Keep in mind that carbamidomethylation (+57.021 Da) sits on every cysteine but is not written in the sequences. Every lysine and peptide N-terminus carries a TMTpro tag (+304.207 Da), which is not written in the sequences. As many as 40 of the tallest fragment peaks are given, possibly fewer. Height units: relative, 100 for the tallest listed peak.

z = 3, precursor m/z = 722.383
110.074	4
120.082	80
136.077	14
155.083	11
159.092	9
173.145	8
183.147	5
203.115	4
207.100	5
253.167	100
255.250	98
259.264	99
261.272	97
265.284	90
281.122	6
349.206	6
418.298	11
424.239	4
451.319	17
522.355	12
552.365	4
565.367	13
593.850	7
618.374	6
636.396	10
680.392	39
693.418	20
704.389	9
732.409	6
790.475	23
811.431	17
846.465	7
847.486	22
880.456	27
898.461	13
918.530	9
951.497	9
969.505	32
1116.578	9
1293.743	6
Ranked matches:
  LFDMSAFMAGPGNAK, probability 0.99
Share of listed intensity explained: 49% | Cleavages seen: 14 of 14 | Precursor neutral mass: 2164.127 Da | Order taken from the database: none
Fragment assignments: imm. F (120.082), internal GP (155.083), y2-NH3++ (253.167), b1 (418.298), y1 (451.319), y2 (522.355), b2 (565.367), y3 (636.396), b3 (680.392), y4 (693.418), y5 (790.475), b4 (811.431), y6 (847.486), b5-H2O (880.456), b5 (898.461), y7 (918.530), b6-H2O (951.497), b6 (969.505), b7 (1116.578)

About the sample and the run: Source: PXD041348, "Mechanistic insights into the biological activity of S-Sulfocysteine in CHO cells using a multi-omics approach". Sample species: Cricetulus griseus. enzyme=trypsin. Spectra from timsTOF Pro.